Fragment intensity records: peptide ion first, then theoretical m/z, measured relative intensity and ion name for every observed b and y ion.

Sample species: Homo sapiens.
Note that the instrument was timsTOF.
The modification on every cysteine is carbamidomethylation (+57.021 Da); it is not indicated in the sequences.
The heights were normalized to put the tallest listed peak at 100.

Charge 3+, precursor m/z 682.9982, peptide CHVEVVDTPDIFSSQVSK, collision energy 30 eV
333.213 : 26 [y_3]
397.165 : 18 [b_3]
420.189 : 47 [b_7^2]
526.208 : 40 [b_4]
548.304 : 28 [y_5]
554.288 : 100 [y_10^2]
576.753 : 52 [b_10^2]
604.812 : 24 [y_11^2]
625.276 : 16 [b_5]
635.336 : 79 [y_6]
662.325 : 32 [y_12^2]
706.829 : 33 [b_12^2]
724.345 : 36 [b_6]
761.393 : 44 [y_14^2]
782.404 : 27 [y_7]
839.372 : 28 [b_7]
895.488 : 32 [y_8]
940.419 : 15 [b_8]
943.978 : 31 [y_17^2]
1010.515 : 18 [y_9]
1107.568 : 13 [y_10]
1152.499 : 13 [b_10]

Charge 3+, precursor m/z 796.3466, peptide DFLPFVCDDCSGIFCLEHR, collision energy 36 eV
263.103 : 50 [b_2]
376.187 : 57 [b_3]
431.205 : 41 [y_6^2]
441.220 : 30 [y_3]
554.305 : 32 [y_4]
559.774 : 41 [y_9^2]
620.308 : 24 [b_5]
714.335 : 26 [y_5]
719.376 : 31 [b_6]
834.832 : 53 [y_13^2]
861.404 : 31 [y_6]
879.407 : 20 [b_7]
884.366 : 18 [y_14^2]
957.900 : 48 [y_15^2]
994.434 : 32 [b_8]
1006.427 : 100 [y_16^2]
1031.509 : 23 [y_8]
1062.969 : 44 [y_17^2]
1136.503 : 25 [y_18^2]
1278.572 : 16 [y_10]
1393.599 : 23 [y_11]
1668.656 : 15 [y_13]

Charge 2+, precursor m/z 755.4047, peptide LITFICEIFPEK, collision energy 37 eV
328.223 : 62 [b_3]
373.208 : 91 [y_3]
475.292 : 89 [b_4]
520.277 : 74 [y_4]
588.376 : 34 [b_5]
633.361 : 38 [y_5]
748.406 : 41 [b_6]
762.403 : 46 [y_6]
877.449 : 73 [b_7]
922.434 : 42 [y_7]
990.533 : 40 [b_8]
1035.518 : 60 [y_8]
1137.601 : 18 [b_9]
1182.586 : 27 [y_9]
1283.634 : 100 [y_10]

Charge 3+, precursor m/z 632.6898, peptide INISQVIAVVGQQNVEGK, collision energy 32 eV
228.134 : 26 [b_2]
333.177 : 33 [y_3]
401.706 : 41 [y_7^2]
428.250 : 21 [b_4]
430.217 : 11 [y_8^2]
432.245 : 55 [y_4]
479.751 : 53 [y_9^2]
546.288 : 77 [y_5]
556.309 : 63 [b_5]
621.346 : 39 [y_12^2]
655.377 : 35 [b_6]
674.347 : 18 [y_6]
768.461 : 68 [b_7]
802.405 : 46 [y_7]
839.499 : 60 [b_8]
859.427 : 100 [y_8]
938.567 : 14 [b_9]
958.495 : 30 [y_9]
1057.564 : 41 [y_10]
1128.601 : 23 [y_11]
1241.685 : 14 [y_12]

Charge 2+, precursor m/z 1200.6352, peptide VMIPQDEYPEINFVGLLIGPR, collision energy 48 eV
231.116 : 65 [b_2]
272.172 : 52 [y_2]
329.193 : 90 [y_3]
441.253 : 68 [b_4]
442.277 : 66 [y_4]
555.361 : 100 [y_5]
569.312 : 40 [b_5]
684.339 : 50 [b_6]
725.467 : 49 [y_7]
813.381 : 58 [b_7]
824.535 : 61 [y_8]
976.444 : 60 [b_8]
1073.497 : 67 [b_9]
1085.647 : 76 [y_10]
1198.731 : 25 [y_11]
1202.540 : 33 [b_10]
1315.624 : 35 [b_11]
1327.773 : 64 [y_12]
1424.826 : 38 [y_13]
1429.667 : 28 [b_12]
1587.889 : 28 [y_14]
1675.804 : 29 [b_14]

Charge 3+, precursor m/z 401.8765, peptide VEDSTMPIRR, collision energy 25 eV
331.220 : 56 [y_2]
387.226 : 45 [y_6^2]
430.742 : 73 [y_7^2]
444.304 : 31 [y_3]
488.256 : 100 [y_8^2]
541.357 : 18 [y_4]
552.777 : 43 [y_9^2]
773.445 : 18 [y_6]
860.477 : 39 [y_7]

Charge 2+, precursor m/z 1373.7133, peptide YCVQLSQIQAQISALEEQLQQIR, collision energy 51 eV
288.203 : 48 [y_2]
324.101 : 82 [b_2]
416.262 : 40 [y_3]
423.170 : 55 [b_3]
544.320 : 69 [y_4]
551.228 : 39 [b_4]
657.404 : 32 [y_5]
664.312 : 100 [b_5]
785.463 : 62 [y_6]
879.403 : 19 [b_7]
914.505 : 31 [y_7]
992.487 : 30 [b_8]
1043.548 : 33 [y_8]
1120.546 : 57 [b_9]
1156.632 : 33 [y_9]
1227.669 : 23 [y_10]
1314.701 : 71 [y_11]
1432.725 : 25 [b_12]
1519.757 : 49 [b_13]
1555.844 : 48 [y_13]

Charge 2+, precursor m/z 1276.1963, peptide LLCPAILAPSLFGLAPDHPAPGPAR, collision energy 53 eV
497.283 : 98 [y_5]
555.296 : 94 [b_5]
665.373 : 70 [y_7]
781.464 : 41 [b_7]
852.501 : 62 [b_8]
1085.549 : 36 [y_11]
1402.723 : 100 [y_14]

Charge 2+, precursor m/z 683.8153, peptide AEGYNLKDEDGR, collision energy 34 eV
232.140 : 55 [y_2]
347.167 : 42 [y_3]
476.210 : 100 [y_4]
591.237 : 39 [y_5]
648.299 : 69 [b_6]
719.332 : 46 [y_6]
776.394 : 32 [b_7]
832.416 : 31 [y_7]
946.459 : 26 [y_8]
1020.463 : 36 [b_9]
1109.522 : 14 [y_9]
1135.490 : 21 [b_10]
1166.544 : 39 [y_10]
1192.512 : 29 [b_11]

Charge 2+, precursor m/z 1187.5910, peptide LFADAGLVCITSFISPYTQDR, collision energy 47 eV
332.197 : 58 [b_3]
418.204 : 81 [y_3]
447.224 : 28 [b_4]
518.261 : 100 [b_5]
519.252 : 60 [y_4]
688.366 : 85 [b_7]
779.368 : 46 [y_6]
787.435 : 28 [b_8]
866.400 : 96 [y_7]
947.466 : 32 [b_9]
979.484 : 76 [y_8]
1060.550 : 41 [b_10]
1126.553 : 81 [y_9]
1161.597 : 41 [b_11]
1213.585 : 46 [y_10]
1248.629 : 56 [b_12]
1314.632 : 47 [y_11]
1427.717 : 38 [y_12]
1508.782 : 25 [b_14]
1587.747 : 34 [y_13]
1595.814 : 24 [b_15]

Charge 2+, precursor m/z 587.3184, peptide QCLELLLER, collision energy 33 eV
304.162 : 50 [y_2]
417.246 : 52 [y_3]
530.330 : 61 [y_4]
531.223 : 53 [b_4]
643.414 : 28 [y_5]
772.456 : 100 [y_6]
885.540 : 26 [y_7]
1045.571 : 74 [y_8]

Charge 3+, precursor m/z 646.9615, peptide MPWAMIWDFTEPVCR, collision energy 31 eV
415.180 : 38 [b_3]
486.217 : 65 [b_4]
531.271 : 65 [y_4]
660.313 : 100 [y_5]
730.341 : 41 [b_6]
761.361 : 51 [y_6]
1031.448 : 63 [b_8]
1178.516 : 51 [b_9]

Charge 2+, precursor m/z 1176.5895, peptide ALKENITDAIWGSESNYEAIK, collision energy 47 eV
885.468 : 72 [b_8]
953.457 : 51 [y_8]
956.505 : 58 [b_9]
1069.589 : 46 [b_10]
1255.668 : 100 [b_11]
1396.674 : 38 [y_12]

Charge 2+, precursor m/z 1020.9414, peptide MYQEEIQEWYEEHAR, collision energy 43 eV
423.170 : 78 [b_3]
552.212 : 100 [b_4]
641.300 : 33 [y_5]
681.255 : 30 [b_5]
794.339 : 49 [b_6]
804.363 : 49 [y_6]
922.398 : 42 [b_7]
990.443 : 70 [y_7]
1051.440 : 20 [b_8]
1119.485 : 65 [y_8]
1237.519 : 30 [b_9]
1360.628 : 32 [y_10]
1489.671 : 42 [y_11]
1658.668 : 58 [b_12]